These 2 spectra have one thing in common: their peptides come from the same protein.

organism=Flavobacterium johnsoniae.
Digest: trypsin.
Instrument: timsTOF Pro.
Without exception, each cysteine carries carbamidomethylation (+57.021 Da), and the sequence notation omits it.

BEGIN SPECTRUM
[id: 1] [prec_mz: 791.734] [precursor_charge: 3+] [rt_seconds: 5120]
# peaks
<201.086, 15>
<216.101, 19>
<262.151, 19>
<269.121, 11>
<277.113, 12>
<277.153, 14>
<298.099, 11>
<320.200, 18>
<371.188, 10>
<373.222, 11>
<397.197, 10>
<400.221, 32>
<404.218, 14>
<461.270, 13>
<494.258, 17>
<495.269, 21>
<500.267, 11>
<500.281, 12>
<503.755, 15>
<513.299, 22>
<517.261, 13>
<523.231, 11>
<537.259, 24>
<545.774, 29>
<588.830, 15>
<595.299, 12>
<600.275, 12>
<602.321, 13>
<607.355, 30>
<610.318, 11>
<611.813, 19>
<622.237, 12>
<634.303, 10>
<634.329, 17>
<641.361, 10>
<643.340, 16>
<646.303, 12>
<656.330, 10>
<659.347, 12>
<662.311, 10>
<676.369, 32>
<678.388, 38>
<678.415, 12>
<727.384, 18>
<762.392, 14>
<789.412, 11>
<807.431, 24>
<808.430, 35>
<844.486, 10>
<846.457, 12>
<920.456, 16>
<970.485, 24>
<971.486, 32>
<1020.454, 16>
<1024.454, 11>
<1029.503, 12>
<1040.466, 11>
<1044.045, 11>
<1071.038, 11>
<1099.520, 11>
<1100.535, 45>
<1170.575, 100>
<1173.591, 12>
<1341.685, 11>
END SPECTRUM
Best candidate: NTAILYDELGLAEYEAIEAFK
Confidence: high
Matched peaks: 1170.575: y10, 678.388: y6, 400.221: b4, 676.369: b6, 607.355: y5, 807.431: y7, 970.485: y8, 513.299: b5, 216.101: b2, 727.384: y13²⁺, 494.258: y4, 404.218: y7²⁺, 277.153: y2-NH3, 659.347: b6-NH3, 1044.045: y18²⁺, 1071.038: y19-NH3²⁺, 1099.520: y9, 269.121: b3-H2O, 789.412: y7-H2O

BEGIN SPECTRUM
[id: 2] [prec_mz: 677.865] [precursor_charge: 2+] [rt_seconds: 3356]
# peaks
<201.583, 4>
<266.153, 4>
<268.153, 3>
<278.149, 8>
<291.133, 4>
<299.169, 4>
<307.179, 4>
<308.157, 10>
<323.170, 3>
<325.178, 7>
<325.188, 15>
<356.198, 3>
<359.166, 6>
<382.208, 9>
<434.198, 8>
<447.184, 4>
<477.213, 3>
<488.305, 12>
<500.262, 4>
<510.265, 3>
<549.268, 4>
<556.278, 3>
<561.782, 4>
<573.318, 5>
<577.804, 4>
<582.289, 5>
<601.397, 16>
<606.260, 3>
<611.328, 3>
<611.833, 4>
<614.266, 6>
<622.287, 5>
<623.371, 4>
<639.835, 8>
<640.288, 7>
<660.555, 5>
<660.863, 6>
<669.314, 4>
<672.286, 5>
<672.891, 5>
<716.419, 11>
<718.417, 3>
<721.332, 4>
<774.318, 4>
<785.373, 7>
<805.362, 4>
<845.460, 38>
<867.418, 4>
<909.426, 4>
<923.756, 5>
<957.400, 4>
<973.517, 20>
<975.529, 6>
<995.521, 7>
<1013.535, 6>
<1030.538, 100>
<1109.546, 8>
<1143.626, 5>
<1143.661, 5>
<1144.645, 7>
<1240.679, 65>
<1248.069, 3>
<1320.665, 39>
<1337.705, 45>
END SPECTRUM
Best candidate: NPLGQEDIEIVK
Confidence: high
Matched peaks: 1030.538: y9, 1240.679: y11, 845.460: y7, 973.517: y8, 601.397: y5, 325.188: b3, 488.305: y4, 716.419: y6, 308.157: b3-NH3, 382.208: b4, 1109.546: b10, 622.287: b6-NH3, 1143.626: y10, 299.169: int LGQ, 307.179: b3-H2O, 611.833: y11-H2O²⁺, 867.418: b8, 510.265: b5

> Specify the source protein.
Glucosamine-6-phosphate deaminase (nagB, A0A1M5IBR7).

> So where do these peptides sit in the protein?
NPLGQEDIEIVK (523-534), NTAILYDELGLAEYEAIEAFK (646-666).

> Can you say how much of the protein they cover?
Together they cover 33 out of 670 residues (5%).